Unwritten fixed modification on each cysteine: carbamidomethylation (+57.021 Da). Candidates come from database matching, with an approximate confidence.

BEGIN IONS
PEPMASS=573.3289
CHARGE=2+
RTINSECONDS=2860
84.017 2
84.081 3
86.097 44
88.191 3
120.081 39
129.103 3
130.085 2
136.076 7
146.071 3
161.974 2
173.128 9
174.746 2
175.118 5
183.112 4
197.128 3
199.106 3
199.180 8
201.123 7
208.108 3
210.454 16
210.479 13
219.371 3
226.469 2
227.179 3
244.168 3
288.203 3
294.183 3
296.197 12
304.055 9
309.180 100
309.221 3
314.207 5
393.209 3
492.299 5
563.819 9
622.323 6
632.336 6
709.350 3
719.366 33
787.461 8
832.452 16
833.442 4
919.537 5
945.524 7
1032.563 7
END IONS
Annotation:
86.097,L/I immonium
719.366,y6
832.452,y7
296.197,b3-H2O
173.128,a2
201.123,b2
1032.563,y9
632.336,y5
175.118,y1
314.207,b3
183.112,b2-H2O
288.203,y2
Sequence: ISLISNTEIR
Estimated probability: 0.99
Other possibilities: -
Modifications: none
Chemical formula: C49H88N14O17
Monoisotopic mass: 1144.6452 Da
Intensity explained: 34%
Cleavages seen: 7 of 9
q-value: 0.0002
Neutral mass: 1144.643 Da
Residues whose order the peaks leave open: N6-E8

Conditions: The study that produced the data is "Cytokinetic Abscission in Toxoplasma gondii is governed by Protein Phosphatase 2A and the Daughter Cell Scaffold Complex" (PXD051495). Species of origin: Toxoplasma gondii. Protein cleavage by trypsin. These spectra were measured on Q Exactive HF.